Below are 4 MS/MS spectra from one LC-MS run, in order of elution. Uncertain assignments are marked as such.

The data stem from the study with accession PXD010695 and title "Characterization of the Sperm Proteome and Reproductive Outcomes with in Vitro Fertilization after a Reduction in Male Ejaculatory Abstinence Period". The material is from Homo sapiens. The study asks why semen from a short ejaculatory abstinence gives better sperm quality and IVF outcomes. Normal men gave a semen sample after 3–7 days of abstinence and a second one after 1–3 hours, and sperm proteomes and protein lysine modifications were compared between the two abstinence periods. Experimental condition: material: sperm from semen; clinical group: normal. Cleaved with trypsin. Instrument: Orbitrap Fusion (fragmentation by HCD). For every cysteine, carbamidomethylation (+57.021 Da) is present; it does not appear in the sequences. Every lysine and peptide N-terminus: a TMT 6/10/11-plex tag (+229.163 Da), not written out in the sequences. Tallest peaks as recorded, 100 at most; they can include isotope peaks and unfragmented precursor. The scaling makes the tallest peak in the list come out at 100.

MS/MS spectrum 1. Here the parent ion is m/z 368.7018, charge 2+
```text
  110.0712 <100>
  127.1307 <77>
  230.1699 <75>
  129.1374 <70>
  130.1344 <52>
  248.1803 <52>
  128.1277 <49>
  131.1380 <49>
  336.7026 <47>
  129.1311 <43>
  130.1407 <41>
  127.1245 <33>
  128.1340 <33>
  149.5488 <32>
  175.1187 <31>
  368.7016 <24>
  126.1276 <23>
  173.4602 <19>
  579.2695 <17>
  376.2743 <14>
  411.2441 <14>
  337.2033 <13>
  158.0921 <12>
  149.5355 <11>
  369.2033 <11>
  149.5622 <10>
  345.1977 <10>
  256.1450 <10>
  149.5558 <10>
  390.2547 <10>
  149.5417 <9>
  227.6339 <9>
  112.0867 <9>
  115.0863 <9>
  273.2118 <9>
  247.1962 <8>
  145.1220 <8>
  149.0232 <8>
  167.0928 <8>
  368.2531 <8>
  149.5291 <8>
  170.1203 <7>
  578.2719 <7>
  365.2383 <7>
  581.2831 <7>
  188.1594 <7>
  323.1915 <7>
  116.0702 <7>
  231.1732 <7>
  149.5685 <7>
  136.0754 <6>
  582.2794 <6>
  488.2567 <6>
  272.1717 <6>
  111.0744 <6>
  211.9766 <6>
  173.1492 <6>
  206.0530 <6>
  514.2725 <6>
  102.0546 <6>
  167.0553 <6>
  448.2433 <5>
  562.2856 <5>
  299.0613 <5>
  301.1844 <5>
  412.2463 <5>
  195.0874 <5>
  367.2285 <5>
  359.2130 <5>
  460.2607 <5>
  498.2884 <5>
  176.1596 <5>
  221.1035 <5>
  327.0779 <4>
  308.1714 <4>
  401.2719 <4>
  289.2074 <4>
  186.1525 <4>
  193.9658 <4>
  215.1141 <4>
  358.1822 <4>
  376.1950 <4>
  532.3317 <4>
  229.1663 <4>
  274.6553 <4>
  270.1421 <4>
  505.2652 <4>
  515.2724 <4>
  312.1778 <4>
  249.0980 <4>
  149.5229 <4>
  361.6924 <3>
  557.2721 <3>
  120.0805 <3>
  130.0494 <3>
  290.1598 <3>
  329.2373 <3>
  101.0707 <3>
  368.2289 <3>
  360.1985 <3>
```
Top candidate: no peptide assigned

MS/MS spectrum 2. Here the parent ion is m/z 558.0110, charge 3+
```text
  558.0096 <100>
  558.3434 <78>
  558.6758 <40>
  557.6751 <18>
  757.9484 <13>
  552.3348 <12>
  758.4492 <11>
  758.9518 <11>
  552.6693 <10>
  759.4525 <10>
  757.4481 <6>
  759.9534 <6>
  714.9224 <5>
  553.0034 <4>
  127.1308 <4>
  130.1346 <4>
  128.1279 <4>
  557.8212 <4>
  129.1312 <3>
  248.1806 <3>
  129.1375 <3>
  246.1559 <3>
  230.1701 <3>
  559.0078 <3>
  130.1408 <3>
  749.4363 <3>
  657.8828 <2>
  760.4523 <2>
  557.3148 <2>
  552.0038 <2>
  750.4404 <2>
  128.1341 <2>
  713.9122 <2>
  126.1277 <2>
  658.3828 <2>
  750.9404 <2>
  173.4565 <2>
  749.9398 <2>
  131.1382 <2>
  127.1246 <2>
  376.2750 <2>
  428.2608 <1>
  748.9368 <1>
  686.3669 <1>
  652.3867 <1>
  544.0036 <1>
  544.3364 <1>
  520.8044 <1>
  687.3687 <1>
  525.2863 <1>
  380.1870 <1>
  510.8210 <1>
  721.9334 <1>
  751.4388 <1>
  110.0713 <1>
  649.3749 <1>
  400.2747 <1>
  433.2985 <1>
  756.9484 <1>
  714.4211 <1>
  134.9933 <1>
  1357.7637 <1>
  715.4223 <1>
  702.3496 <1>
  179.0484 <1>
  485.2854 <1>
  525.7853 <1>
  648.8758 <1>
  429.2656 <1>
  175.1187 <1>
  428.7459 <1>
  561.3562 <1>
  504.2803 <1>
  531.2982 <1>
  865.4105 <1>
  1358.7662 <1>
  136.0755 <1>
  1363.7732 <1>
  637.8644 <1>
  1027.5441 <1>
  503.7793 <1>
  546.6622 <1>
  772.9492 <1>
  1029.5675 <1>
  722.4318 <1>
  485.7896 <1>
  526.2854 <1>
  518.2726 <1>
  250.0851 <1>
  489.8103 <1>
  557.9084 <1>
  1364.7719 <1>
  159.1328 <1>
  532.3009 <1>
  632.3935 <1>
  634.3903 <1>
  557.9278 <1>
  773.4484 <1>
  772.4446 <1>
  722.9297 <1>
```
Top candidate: no confident match

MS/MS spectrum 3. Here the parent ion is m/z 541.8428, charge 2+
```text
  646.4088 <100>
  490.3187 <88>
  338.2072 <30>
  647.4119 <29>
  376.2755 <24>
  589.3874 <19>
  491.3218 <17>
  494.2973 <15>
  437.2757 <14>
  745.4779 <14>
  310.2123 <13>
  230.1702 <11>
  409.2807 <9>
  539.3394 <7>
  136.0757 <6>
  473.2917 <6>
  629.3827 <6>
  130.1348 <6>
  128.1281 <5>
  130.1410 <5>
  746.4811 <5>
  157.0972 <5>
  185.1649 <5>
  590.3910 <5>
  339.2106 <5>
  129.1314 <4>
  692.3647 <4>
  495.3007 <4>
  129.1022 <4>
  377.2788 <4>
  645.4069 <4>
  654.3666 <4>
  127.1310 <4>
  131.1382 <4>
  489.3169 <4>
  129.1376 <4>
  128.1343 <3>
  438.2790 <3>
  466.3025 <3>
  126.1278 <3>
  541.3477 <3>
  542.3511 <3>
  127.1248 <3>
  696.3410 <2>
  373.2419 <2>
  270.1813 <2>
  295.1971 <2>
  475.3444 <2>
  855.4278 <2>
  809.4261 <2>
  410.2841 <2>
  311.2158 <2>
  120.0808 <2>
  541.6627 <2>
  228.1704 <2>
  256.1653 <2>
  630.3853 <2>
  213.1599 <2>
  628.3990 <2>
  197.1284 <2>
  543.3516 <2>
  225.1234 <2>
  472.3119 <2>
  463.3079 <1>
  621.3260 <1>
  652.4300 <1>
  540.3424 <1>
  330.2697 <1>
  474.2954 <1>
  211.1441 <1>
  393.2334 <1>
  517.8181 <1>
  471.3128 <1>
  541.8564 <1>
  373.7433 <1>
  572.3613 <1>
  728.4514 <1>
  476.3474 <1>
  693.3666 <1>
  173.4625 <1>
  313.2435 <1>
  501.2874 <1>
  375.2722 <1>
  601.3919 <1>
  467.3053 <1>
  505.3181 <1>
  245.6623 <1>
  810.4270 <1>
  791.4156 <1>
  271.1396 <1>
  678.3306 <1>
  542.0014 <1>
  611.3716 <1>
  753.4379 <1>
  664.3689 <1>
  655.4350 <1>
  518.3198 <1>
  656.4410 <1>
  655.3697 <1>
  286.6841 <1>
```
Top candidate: no peptide assigned

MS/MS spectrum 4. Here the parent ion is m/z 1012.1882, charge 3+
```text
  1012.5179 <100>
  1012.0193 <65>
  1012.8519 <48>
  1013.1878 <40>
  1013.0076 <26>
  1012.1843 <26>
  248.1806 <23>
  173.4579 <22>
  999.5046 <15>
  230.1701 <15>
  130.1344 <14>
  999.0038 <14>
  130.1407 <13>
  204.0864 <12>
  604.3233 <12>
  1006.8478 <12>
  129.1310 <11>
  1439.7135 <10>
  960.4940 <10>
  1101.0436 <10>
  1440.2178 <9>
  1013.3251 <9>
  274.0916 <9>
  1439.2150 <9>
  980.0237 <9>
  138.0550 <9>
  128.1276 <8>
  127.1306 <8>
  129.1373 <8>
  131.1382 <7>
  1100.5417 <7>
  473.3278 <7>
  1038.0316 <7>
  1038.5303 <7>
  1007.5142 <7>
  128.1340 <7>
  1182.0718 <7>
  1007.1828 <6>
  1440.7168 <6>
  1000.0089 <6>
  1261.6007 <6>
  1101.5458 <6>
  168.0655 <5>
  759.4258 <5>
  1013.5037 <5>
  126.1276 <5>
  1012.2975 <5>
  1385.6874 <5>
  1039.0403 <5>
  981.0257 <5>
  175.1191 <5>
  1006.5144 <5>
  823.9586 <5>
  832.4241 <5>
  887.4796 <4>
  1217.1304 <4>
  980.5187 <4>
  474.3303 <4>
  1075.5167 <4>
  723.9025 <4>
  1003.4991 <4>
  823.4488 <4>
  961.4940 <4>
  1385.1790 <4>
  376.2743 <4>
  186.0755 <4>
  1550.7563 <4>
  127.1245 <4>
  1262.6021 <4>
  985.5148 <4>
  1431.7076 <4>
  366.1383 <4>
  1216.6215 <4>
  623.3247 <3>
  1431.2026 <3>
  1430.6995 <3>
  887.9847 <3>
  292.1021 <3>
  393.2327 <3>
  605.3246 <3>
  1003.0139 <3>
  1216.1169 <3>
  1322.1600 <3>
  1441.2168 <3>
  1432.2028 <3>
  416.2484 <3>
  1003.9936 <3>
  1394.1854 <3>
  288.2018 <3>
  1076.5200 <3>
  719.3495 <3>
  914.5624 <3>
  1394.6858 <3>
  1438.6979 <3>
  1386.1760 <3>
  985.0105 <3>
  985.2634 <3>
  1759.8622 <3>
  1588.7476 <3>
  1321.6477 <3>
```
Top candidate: no peptide assigned